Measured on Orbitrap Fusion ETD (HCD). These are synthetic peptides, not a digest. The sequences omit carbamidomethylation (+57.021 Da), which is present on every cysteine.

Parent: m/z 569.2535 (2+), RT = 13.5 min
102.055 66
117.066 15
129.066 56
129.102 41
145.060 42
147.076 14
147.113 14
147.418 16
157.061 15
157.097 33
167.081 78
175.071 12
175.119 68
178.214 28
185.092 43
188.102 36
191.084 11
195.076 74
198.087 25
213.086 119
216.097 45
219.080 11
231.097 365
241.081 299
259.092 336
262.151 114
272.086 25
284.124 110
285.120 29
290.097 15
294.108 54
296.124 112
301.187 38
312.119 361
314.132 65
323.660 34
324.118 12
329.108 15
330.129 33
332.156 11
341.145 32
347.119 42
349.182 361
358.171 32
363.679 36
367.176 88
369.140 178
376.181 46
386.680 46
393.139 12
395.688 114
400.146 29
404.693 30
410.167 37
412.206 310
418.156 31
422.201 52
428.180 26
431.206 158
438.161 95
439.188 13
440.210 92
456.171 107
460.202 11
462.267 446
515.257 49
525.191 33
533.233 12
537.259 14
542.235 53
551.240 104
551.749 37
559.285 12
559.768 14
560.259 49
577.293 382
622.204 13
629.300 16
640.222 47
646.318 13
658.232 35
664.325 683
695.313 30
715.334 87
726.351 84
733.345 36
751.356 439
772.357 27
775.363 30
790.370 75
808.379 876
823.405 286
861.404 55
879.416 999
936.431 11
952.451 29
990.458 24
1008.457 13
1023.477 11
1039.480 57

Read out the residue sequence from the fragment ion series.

The precursor ion at m/z 569.2535 carries charge 2+, so its neutral mass is 1136.492 Da.

y ladder (C-terminus first), start = water + proton (19.018):
y1 175.119: +156.101 = R
y2 262.151: +87.032 = S
y3 349.182: +87.031 = S
y4 462.267: +113.085 = L/I
y5 577.293: +115.026 = D
y6 664.325: +87.032 = S
y7 751.356: +87.031 = S
y8 808.379: +57.023 = G
y9 879.416: +71.037 = A
y10 1008.457: +129.041 = E
Spacing between the final y ion and MH+: 129.04 = E

The b-ion series, read from the N-terminus, with a start of 1.007 (one proton):
b2 259.092: +258.085 = maybe E + E
b3 330.129: +71.037 = A

Result: EEAGSSDLSSR, 1136.495 Da (calculated). These steps cannot tell L from I.

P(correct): 99%
Fragment ions: 175.119 is y1+ +R, 262.151 is y2+ +S, 349.182 is y3+ +S, 462.267 is y4+ +L, 577.293 is y5+ +D, 664.325 is y6+ +S, 751.356 is y7+ +S, 376.181 is y7++, 808.379 is y8+ +G, 404.693 is y8++, 879.416 is y9+ +A, 440.210 is y9++, 1008.457 is y10+ +E, 259.092 is b2+ +EE, 330.129 is b3+ +A, 332.156 is y3-NH3+, 559.285 is y5-H2O+, 646.318 is y6-H2O+, 323.660 is y6-H2O++, 733.345 is y7-H2O+, 367.176 is y7-H2O++, 790.370 is y8-H2O+, 395.688 is y8-H2O++, 861.404 is y9-H2O+, 431.206 is y9-H2O++, 241.081 is b2-H2O+, 312.119 is b3-H2O+, 369.140 is b4-H2O+, 456.171 is b5-H2O+, 658.232 is b7-H2O+, 102.055 is a1+, 231.097 is a2+, 117.066 is internal-GS-CO, 129.066 is internal-AG, 145.060 is internal-GS, 147.076 is internal-SS-CO, 157.061 is internal-SS-H2O, 175.071 is internal-SS, 198.087 is internal-AGS-H2O, 216.097 is internal-AGS, 272.086 is internal-SSD-H2O, 290.097 is internal-SSD, 347.119 is internal-GSSD